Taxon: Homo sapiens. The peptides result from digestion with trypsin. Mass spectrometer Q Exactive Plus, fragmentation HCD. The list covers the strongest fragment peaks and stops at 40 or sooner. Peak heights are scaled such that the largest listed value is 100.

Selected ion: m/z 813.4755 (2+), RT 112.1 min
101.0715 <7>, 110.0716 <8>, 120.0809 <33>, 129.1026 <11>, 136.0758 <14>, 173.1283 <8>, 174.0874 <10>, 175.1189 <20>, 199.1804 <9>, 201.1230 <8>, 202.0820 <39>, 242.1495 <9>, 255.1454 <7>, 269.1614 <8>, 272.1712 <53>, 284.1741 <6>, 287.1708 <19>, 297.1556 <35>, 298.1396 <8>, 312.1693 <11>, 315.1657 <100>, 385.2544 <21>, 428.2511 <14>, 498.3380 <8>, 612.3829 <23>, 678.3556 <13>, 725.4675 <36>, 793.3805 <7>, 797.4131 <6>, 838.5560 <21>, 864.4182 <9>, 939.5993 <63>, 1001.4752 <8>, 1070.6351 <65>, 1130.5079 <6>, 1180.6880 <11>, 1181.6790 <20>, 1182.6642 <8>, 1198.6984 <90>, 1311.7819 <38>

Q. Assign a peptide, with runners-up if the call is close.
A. NSLIQMTILNLLPR, probability 99%

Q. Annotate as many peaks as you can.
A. immonium Q at 101.0715; internal-SL-28 at 173.1283; a2 at 174.0874; y1 at 175.1189; internal-SL at 201.1230; b2 at 202.0820; internal-IQ at 242.1495; y2-17 at 255.1454; y2 at 272.1712; a3 at 287.1708; b3-18 at 297.1556; b3-17 at 298.1396; b3 at 315.1657; y3 at 385.2544; b4 at 428.2511; y4 at 498.3380; y5 at 612.3829; y6 at 725.4675; y7 at 838.5560; y8 at 939.5993; y9 at 1070.6351; y10-18 at 1180.6880; y10-17 at 1181.6790; y10 at 1198.6984; y11 at 1311.7819

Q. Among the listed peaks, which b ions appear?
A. b2, b3 and b4.

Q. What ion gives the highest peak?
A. The peak at m/z 315.1657 is the ion b3, which here means the first 3 residues (NSL), charge 1+.

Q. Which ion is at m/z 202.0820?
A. At m/z 202.0820: b2, corresponding to the first 2 residues (NS), charge 1+.

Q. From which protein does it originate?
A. Serine/threonine-protein kinase mTOR (MTOR, P42345), residues 385 to 398.